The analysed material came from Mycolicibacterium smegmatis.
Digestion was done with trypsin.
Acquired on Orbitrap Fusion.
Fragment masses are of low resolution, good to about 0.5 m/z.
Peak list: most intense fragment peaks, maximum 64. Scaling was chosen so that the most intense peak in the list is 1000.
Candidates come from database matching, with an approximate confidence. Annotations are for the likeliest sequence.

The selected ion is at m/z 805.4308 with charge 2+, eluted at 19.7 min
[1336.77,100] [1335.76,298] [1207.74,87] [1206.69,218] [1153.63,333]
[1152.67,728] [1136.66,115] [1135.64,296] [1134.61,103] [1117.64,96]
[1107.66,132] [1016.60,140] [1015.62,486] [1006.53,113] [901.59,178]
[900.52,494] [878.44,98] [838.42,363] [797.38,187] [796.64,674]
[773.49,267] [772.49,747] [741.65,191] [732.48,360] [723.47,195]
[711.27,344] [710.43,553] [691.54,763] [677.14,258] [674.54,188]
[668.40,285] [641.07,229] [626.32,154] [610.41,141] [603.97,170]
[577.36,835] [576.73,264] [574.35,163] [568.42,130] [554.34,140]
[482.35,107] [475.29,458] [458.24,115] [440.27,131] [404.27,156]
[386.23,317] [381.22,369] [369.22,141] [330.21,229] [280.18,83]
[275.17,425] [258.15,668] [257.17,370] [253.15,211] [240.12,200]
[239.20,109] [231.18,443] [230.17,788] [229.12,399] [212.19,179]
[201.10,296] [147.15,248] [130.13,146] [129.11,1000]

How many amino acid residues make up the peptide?
Peptide length = 14 residues.

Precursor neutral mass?
The neutral mass is 1608.847 Da, from (m/z − 1.00728) × 2.

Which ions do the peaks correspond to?
129.11  y(1)-H2O+
691.54  y(12)++
772.49  y(7)+
1152.67  y(10)+
796.64  parent-H2O++
258.15  y(2)-NH3+
710.43  b(6)+
900.52  y(8)+
1015.62  y(9)+
475.29  y(4)+
275.17  y(2)+
229.12  b(2)+
257.17  y(2)-H2O+
838.42  b(7)+
732.48  b(13)++
1153.63  y(10)+ M+1
1335.76  b(12)+
201.10  a(2)+
1135.64  b(10)+
668.40  b(12)++
773.49  y(7)+ M+1
147.15  y(1)+
330.21  b(3)+
641.07  y(11)++
1206.69  b(11)+
901.59  y(8)+ M+1
603.97  b(11)++
574.35  y(5)+
404.27  y(3)+
1016.60  y(9)+ M+1
1107.66  a(10)+
440.27  b(4)-H2O+
1136.66  b(10)+ M+1
458.24  b(4)+
1134.61  y(10)-H2O+
1336.77  b(12)+ M+1
1117.64  b(10)-H2O+
1207.74  b(11)+ M+1

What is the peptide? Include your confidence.
VETKHDKPTVAEQK [0.99]

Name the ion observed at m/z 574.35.
Peak at m/z 574.35, assigned y(5)+: the last 5 residues (VAEQK), charge 1+.

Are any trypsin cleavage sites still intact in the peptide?
After K4; 1 in total.

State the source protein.
Multifunctional 2-oxoglutarate metabolism enzyme (kgd, A0R2B1), residues 467 to 480.

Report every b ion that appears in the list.
b2, b3, b4, b6, b7, b10, b11, b12 and b13.